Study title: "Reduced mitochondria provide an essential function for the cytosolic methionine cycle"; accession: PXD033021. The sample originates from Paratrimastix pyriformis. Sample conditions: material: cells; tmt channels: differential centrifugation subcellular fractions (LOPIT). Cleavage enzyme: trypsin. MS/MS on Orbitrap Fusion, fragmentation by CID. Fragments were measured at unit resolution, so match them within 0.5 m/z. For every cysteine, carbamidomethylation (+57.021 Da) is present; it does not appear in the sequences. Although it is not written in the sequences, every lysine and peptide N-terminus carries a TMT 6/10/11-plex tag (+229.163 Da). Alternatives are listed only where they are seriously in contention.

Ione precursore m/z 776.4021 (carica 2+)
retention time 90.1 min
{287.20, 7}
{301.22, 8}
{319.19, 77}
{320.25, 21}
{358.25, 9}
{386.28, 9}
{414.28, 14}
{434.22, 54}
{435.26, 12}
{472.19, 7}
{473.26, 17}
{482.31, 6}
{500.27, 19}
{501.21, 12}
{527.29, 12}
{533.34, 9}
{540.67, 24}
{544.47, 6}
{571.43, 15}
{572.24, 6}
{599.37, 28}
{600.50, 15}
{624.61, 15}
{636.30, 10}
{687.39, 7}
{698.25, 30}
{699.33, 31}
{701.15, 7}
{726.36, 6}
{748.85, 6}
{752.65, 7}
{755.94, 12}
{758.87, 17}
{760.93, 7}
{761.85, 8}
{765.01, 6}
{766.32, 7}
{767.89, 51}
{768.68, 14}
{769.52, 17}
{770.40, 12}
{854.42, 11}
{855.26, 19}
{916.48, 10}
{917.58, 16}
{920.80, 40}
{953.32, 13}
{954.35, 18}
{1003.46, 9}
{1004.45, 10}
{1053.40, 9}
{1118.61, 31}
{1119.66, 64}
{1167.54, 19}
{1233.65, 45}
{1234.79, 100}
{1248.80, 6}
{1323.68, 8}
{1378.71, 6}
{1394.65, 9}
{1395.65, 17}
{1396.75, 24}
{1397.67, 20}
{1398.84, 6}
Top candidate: GVNVVAFSDDGSR (near certain)
PTMs: only the fixed ones; Molecular formula: C63[13C]4H107N18[15N]O23; Theoretical neutral mass: 1550.7892 Da; Error: +0.3 ppm; Share of listed intensity explained: 40%; Bond coverage: 10 of 12; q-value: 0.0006; Protein's organism: Paratrimastix pyriformis; Precursor neutral mass: 1550.790 Da
Explained peaks:
{287.20, 7} "b1"
{301.22, 8} "y3-H2O"
{319.19, 77} "y3"
{320.25, 21} "unknown"
{358.25, 9} "a2"
{386.28, 9} "b2"
{414.28, 14} "unknown"
{434.22, 54} "y4"
{435.26, 12} "y4 iso1"
{472.19, 7} "a3"
{473.26, 17} "unknown"
{482.31, 6} "b3-H2O"
{500.27, 19} "b3"
{501.21, 12} "unknown"
{527.29, 12} "unknown"
{533.34, 9} "unknown"
{540.67, 24} "unknown"
{544.47, 6} "unknown"
{571.43, 15} "a4"
{572.24, 6} "unknown"
{599.37, 28} "b4"
{600.50, 15} "b4 iso1"
{624.61, 15} "unknown"
{636.30, 10} "y6"
{687.39, 7} "unknown"
{698.25, 30} "unknown"
{699.33, 31} "unknown"
{701.15, 7} "unknown"
{726.36, 6} "unknown"
{748.85, 6} "unknown"
{752.65, 7} "unknown"
{755.94, 12} "unknown"
{758.87, 17} "unknown"
{760.93, 7} "unknown"
{761.85, 8} "unknown"
{765.01, 6} "unknown"
{766.32, 7} "y7-NH3"
{767.89, 51} "parent-H2O^2"
{768.68, 14} "unknown"
{769.52, 17} "b6"
{770.40, 12} "unknown"
{854.42, 11} "y8"
{855.26, 19} "unknown"
{916.48, 10} "b7"
{917.58, 16} "unknown"
{920.80, 40} "unknown"
{953.32, 13} "y9"
{954.35, 18} "unknown"
{1003.46, 9} "b8"
{1004.45, 10} "unknown"
{1053.40, 9} "unknown"
{1118.61, 31} "b9"
{1119.66, 64} "unknown"
{1167.54, 19} "unknown"
{1233.65, 45} "b10"
{1234.79, 100} "unknown"
{1248.80, 6} "unknown"
{1323.68, 8} "unknown"
{1378.71, 6} "unknown"
{1394.65, 9} "unknown"
{1395.65, 17} "unknown"
{1396.75, 24} "unknown"
{1397.67, 20} "unknown"
{1398.84, 6} "unknown"